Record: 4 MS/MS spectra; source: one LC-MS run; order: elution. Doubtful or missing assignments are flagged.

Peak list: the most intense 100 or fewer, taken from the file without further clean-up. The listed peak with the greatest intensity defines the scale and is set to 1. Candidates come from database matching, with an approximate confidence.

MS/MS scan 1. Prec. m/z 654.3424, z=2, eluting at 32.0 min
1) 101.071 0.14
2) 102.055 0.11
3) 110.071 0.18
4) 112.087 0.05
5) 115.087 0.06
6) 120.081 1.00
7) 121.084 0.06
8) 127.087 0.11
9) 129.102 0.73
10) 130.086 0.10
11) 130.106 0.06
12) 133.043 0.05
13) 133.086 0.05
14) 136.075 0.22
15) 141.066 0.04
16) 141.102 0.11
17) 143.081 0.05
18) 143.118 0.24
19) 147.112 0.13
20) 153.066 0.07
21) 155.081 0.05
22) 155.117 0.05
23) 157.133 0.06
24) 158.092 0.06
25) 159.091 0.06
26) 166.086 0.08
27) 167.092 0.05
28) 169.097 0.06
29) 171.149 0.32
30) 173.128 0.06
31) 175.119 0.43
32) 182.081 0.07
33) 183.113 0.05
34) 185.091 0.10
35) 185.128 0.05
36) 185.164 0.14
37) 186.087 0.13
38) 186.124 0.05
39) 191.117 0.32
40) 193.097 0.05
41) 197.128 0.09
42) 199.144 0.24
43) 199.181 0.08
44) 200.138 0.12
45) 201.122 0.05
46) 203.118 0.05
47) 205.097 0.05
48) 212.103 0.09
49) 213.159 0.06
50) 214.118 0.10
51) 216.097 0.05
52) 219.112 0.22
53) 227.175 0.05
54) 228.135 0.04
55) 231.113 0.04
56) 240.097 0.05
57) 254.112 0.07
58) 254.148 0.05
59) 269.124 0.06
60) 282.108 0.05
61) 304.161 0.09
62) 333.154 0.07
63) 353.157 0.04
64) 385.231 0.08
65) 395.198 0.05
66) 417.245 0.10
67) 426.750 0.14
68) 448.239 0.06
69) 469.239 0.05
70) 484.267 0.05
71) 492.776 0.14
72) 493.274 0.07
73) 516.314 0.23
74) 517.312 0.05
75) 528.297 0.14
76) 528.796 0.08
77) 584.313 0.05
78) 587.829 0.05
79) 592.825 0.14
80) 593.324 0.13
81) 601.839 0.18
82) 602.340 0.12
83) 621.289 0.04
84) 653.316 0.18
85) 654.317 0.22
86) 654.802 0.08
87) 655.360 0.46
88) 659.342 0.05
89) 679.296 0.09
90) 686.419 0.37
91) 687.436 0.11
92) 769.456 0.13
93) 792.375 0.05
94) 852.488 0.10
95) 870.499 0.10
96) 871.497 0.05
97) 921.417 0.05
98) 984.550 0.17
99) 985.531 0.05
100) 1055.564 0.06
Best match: FANTM[Carbamidomethyl]GLVIER (30%); or [Carbamidomethyl]-FANTMGLVIER (20%)
Assignments under the best match: 175.12 [y1], 304.16 [y2], 417.25 [y3], 516.31 [y4], 686.42 [y6], 219.11 [b2], 333.15 [b3], 792.38 [b7], 158.09 [y1-NH3], 191.12 [a2], 102.06 [imm E], 112.09 [imm R-NH3], 120.08 [imm F], 121.08 [imm F iso1]

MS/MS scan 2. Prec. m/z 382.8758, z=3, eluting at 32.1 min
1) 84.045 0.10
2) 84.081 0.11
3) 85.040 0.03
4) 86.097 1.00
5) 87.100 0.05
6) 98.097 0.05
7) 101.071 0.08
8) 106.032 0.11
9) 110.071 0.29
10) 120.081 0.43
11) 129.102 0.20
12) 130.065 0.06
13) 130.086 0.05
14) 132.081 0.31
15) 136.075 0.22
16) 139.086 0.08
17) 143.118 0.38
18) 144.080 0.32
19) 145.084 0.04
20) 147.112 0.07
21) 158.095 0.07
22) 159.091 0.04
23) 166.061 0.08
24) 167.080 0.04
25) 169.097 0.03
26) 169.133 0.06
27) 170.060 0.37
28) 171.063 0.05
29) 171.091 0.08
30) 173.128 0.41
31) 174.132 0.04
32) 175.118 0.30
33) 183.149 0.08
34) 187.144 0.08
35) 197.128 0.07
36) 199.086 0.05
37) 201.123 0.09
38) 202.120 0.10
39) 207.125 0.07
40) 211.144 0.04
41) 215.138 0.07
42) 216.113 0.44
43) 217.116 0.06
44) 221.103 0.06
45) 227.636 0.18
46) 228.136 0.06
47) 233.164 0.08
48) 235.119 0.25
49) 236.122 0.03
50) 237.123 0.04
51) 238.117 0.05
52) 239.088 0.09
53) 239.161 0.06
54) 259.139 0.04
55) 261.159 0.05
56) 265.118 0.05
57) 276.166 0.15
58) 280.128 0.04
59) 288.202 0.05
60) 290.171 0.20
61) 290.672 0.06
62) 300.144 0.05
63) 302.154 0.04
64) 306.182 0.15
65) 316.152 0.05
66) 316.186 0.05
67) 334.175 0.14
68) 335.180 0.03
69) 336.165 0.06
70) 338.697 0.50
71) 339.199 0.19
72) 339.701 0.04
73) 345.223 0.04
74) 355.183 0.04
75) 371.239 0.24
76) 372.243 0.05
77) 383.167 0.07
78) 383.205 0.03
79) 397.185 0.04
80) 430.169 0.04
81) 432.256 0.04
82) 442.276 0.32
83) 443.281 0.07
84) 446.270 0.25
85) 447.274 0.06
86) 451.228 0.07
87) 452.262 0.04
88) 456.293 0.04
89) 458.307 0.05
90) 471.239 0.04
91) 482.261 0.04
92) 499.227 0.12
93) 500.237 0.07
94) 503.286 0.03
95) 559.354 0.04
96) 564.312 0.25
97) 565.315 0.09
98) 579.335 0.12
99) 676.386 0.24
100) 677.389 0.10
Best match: [Carbamidomethyl]-WAGVPHAPVR (85%)
Matched intensity: 27%
Assignments: 175.12 [y1], 371.24 [y3], 442.28 [y4], 579.34 [y5], 290.17 [y5^2], 676.39 [y6], 338.70 [y6^2], 452.26 [y9^2], 471.24 [b4], 216.11 [a1], 110.07 [imm H], 159.09 [imm W], 217.12 [a1 iso1], 290.67 [y5^2 iso1], 339.20 [y6^2 iso1], 339.70 [y6^2 iso2], 372.24 [y3 iso1], 443.28 [y4 iso1], 677.39 [y6 iso1]

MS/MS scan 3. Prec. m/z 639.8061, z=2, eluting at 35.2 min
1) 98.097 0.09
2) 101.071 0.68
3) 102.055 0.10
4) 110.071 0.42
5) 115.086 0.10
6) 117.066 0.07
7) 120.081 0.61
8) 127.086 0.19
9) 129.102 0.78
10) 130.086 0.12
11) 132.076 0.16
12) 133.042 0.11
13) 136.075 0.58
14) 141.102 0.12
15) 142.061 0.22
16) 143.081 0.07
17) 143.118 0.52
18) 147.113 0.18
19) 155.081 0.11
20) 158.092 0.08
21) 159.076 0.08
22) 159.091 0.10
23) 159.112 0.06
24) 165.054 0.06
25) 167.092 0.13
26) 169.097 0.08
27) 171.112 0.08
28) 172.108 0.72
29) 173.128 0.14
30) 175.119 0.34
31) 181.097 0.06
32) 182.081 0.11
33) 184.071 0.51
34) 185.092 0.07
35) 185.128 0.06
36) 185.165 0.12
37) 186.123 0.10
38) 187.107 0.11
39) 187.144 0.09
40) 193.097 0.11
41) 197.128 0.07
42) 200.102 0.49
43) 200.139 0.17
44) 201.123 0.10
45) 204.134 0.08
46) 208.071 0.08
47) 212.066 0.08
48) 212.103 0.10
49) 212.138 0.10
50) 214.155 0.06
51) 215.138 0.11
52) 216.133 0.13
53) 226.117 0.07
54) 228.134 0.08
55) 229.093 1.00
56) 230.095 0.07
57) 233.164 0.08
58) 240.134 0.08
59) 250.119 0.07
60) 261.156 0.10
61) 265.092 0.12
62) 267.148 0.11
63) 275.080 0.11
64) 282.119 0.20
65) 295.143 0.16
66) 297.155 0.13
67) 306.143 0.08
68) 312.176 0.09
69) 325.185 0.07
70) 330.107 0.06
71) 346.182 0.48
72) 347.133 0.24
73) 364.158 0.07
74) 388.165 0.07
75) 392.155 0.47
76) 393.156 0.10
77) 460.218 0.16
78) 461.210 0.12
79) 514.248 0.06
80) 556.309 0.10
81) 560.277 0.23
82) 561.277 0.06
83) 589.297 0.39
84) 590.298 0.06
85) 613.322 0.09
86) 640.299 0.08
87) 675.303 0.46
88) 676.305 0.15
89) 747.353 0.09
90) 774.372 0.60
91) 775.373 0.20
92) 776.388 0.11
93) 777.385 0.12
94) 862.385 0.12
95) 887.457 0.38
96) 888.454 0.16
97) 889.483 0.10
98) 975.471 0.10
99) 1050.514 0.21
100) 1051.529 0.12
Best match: [Carbamidomethyl]-GNYLVDVDGNR (70%)
Assignments: 175.12 [y1], 346.18 [y3], 461.21 [y4], 560.28 [y5], 675.30 [y6], 774.37 [y7], 887.46 [y8], 1050.51 [y9], 229.09 [b2], 392.16 [b3], 158.09 [y1-NH3], 212.07 [b2-NH3], 364.16 [a3], 136.08 [imm Y], 230.10 [b2 iso1], 393.16 [b3 iso1], 561.28 [y5 iso1], 676.31 [y6 iso1], 775.37 [y7 iso1], 888.45 [y8 iso1]

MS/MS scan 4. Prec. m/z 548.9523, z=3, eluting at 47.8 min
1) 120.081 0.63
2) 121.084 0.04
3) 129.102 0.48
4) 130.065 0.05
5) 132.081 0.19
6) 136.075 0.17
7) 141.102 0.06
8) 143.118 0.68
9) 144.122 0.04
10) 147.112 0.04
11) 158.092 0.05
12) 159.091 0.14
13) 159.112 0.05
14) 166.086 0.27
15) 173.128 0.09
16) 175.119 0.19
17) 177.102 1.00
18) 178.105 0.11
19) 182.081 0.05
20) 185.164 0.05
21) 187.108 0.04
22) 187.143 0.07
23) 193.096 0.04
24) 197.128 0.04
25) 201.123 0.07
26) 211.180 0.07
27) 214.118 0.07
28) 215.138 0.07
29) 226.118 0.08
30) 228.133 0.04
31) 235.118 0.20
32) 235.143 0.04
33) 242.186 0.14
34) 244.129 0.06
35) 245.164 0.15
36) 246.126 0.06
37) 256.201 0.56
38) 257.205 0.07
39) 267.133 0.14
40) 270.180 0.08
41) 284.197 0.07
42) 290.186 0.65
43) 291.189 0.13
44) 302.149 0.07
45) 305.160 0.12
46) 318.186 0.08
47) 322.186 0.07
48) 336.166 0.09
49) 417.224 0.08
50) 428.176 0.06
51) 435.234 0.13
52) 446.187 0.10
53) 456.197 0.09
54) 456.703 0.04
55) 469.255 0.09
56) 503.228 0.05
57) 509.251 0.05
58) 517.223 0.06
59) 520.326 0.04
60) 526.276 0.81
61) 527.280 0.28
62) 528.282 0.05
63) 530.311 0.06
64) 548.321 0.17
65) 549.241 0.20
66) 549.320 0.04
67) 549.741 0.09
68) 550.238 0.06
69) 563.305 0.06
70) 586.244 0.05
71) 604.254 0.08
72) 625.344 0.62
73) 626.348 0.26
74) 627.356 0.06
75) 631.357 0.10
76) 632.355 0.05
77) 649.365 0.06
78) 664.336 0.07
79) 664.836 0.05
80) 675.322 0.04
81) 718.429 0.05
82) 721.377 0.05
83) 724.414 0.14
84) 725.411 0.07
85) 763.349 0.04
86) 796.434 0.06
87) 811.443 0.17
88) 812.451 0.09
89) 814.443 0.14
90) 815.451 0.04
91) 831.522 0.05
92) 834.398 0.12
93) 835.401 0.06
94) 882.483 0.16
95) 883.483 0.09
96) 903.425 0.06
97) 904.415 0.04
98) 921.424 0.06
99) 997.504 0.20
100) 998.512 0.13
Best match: [Carbamidomethyl]-FISDKDASVVGFFR (85%)
Matched intensity: 53%
Assignments: 175.12 [y1], 322.19 [y2], 469.26 [y3], 526.28 [y4], 625.34 [y5], 724.41 [y6], 811.44 [y7], 882.48 [y8], 997.50 [y9], 563.31 [y10^2], 664.34 [y12^2], 834.40 [b7], 921.42 [b8], 158.09 [y1-NH3], 305.16 [y2-NH3], 509.25 [y4-NH3], 903.43 [b8-H2O], 177.10 [a1], 290.19 [a2], 159.11 [internal SV-CO], 173.13 [internal IS-CO], 187.11 [internal SV], 201.12 [internal IS], 244.13 [internal DK], 446.19 [internal SDKD], 120.08 [imm F], 121.08 [imm F iso1], 178.11 [a1 iso1], 291.19 [a2 iso1], 527.28 [y4 iso1], 528.28 [y4 iso2], 626.35 [y5 iso1], 627.36 [y5 iso2], 664.84 [y12^2 iso1], 725.41 [y6 iso1], 812.45 [y7 iso1], 835.40 [b7 iso1], 883.48 [y8 iso1], 998.51 [y9 iso1]

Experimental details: Runs compare knockout and wild-type samples across two acquisition batches. The later batch pairs liver and lung samples from individual knockout and wild-type animals; the earlier batch splits samples into H and L groups. The sample: material: liver. Peptides were produced with trypsin as the protease. MS2 fragmentation method: HCD.